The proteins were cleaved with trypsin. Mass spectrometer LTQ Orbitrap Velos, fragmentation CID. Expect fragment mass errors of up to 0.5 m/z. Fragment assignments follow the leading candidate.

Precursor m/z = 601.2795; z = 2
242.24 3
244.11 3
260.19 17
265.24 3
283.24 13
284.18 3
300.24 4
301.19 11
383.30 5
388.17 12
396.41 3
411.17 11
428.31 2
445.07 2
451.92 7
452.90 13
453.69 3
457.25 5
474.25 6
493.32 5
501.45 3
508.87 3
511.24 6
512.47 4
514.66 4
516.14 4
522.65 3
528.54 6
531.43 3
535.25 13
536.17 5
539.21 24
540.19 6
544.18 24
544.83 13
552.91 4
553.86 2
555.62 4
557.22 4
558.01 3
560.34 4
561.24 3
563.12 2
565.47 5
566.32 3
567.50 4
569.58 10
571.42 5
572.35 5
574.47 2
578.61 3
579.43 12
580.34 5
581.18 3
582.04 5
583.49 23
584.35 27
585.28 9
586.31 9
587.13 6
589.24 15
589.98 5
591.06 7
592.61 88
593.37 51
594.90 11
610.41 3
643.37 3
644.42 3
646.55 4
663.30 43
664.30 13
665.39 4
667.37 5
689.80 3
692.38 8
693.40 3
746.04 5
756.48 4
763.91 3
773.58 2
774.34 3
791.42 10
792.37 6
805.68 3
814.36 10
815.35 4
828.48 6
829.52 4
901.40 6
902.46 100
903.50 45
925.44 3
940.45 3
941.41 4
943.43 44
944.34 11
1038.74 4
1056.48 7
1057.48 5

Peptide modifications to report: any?
Yes, the peptide carries cyclisation to pyroglutamate on the N-terminus and oxidation on M7.

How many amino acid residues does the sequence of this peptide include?
11 residues long.

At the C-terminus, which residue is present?
Lysine (K)

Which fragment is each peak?
ion	m/z
y2	244.11
y3	301.19
y4	388.17
y5	535.25
y6	663.30
y7	791.42
y8++	452.90
b4	411.17
b5	539.21
b6	667.37
b7	814.36
b8	901.40
y3-H2O	283.24
y7-NH3	774.34
b9-H2O	940.45
b9-NH3	941.41
precursor-H2O++	592.61
y5 iso1	536.17
b5 iso1	540.19
y6 iso1	664.30
y7 iso1	792.37
b7 iso1	815.35

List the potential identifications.
#1 [Gln->pyro-Glu]-QGELQQM[Oxidation]SGPK [0.99]